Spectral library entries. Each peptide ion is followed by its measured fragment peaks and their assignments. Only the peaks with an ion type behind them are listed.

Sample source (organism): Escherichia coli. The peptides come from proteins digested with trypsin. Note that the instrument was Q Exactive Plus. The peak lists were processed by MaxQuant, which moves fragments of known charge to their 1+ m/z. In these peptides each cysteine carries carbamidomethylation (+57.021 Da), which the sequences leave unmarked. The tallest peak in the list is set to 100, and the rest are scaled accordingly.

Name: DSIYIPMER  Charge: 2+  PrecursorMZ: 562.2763
532.255 100 y4
808.400 81 y6
298.139 34 b3-H2O
645.335 32 y5
316.148 24 b3
479.214 16 b4
136.075 10 imm(Y)
203.066 6 b2
175.118 6 y1
185.055 3 b2-H2O
How sure: high, 99%